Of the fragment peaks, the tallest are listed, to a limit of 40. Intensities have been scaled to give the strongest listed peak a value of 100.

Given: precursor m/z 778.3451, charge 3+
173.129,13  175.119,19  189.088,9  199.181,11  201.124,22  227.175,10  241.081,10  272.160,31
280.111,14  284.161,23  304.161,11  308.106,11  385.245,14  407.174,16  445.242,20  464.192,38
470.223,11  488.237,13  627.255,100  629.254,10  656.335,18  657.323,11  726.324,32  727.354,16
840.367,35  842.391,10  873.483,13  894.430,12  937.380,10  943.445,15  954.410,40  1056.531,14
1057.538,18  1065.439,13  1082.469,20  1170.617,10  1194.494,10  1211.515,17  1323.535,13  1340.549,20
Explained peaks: 175.12 [y1 +R]; 304.16 [y2 +E]; 464.19 [y3 +C[Carbamidomethyl]]; 627.26 [y4 +Y]; 726.32 [y5 +V]; 840.37 [y6 +N]; 954.41 [y7 +N]; 1082.47 [y8 +Q]; 1211.52 [y9 +E]; 1340.55 [y10 +E]; 189.09 [b2 +TS]; 488.24 [b5 +LAD]; 937.38 [y7-NH3]; 1065.44 [y8-NH3]; 1194.49 [y9-NH3]; 1323.54 [y10-NH3]; 284.16 [b3-H2O]; 470.22 [b5-H2O]; 173.13 [internal SL-CO]; 201.12 [internal SL]; 272.16 [internal SLA]; 280.11 [internal C[Carbamidomethyl]F-CO]; 308.11 [internal C[Carbamidomethyl]F]; 407.17 [internal VC[Carbamidomethyl]F]
Best hit: TSLADVC[Carbamidomethyl]FVEEQNNVYC[Carbamidomethyl]ER
P(correct): 0.99
Modified residues: carbamidomethylation on C7 and carbamidomethylation on C17
Theoretical neutral mass: 2332.0100 Da
Share of listed intensity explained: 72%
Bond coverage: 12 of 18
Stretches of unproven order: T1-S2, L3-D5, V6-V9

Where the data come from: The biological source of the sample is Sus scrofa domesticus. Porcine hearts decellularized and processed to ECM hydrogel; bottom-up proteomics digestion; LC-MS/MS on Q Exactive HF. The sample: material: decellularized heart extracellular matrix hydrogel. Enzyme used for proteolysis: trypsin. The instrument was Q Exactive HF, and the fragmentation method was HCD.